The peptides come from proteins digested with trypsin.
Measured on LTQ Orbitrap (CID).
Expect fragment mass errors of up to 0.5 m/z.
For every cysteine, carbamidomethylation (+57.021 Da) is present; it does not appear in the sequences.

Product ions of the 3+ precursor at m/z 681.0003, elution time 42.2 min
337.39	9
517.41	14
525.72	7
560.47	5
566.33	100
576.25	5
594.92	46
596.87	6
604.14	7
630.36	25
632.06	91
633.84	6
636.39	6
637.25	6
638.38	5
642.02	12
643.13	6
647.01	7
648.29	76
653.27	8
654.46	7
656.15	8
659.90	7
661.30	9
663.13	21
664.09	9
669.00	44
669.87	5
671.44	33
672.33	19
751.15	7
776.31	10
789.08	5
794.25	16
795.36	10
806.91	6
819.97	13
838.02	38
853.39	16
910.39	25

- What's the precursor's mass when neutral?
  2039.979 Da; that is (m/z − 1.00728) times 3.

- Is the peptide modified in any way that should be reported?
  Yes, it has cyclisation to pyroglutamate on the N-terminus and phosphorylation on S14.

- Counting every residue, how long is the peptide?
  20 residues long.

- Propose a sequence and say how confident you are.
  (-17.03)-QAALSSLQAGPPPS(+79.97)PSTGRR
Confidence: 0.85
Other candidates: (-17.03)-QAALSSLQAGPPPSPS(+79.97)TGRR (confidence 0.10); (-17.03)-QAALSSLQAGPPPSPST(+79.97)GRR (confidence 0.05)
The peaks do not settle the modification site.

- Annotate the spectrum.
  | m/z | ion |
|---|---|
| 337.39 | y6++ |
| 517.41 | y10-H3PO4++ |
| 566.33 | y10++ |
| 576.25 | y5+ |
| 594.92 | y11++ |
| 630.36 | y12++ |
| 637.25 | b7-NH3+ |
| 648.29 | precursor-H3PO4+++ |
| 751.15 | y14++ |
| 789.08 | y16-H3PO4++ |
| 794.25 | y15++ |
| 806.91 | b18-H3PO4++ |
| 838.02 | y16++ |
| 853.39 | b9+ |
| 910.39 | b10+ |

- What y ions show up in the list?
  y5, y6, y10, y11, y12, y14, y15 and y16.

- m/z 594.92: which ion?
  The ion y11++ gives the peak at m/z 594.92; it corresponds to the last 11 residues (GPPPSPSTGRR), charge 2+.

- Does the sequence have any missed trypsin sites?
  missed=1; after R19.

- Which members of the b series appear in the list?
  b9 and b10.